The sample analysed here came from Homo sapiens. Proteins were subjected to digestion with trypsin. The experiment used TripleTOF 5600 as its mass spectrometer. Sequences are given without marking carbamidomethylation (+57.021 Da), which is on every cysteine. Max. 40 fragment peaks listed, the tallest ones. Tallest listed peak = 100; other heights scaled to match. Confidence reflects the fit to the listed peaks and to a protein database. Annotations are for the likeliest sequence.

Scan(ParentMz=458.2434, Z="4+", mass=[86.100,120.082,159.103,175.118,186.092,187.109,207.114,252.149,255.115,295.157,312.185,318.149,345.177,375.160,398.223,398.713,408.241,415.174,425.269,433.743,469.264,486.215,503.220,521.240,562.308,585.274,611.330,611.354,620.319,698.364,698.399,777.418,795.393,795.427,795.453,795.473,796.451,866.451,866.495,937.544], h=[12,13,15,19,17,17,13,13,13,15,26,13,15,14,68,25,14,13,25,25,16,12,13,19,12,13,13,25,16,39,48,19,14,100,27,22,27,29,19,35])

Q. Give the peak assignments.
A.
175.12 → y1
425.27 → y3
611.33 → y4
698.36 → y5
795.43 → y6
398.22 → y6^2
866.45 → y7
433.74 → y7^2
562.31 → y10^2
521.24 → b5
295.16 → y2-NH3
408.24 → y3-NH3
777.42 → y6-H2O
503.22 → b5-H2O
187.11 → internal VS
345.18 → internal SSVA
120.08 → imm. F

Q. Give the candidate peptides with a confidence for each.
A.
1. ANSFTVSSVAAPSWLHR (0.99)

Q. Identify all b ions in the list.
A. b5.

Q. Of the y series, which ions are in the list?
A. y1, y3, y4, y5, y6, y7 and y10.

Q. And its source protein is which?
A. Vigilin (HDLBP, Q00341), residues 361 to 377.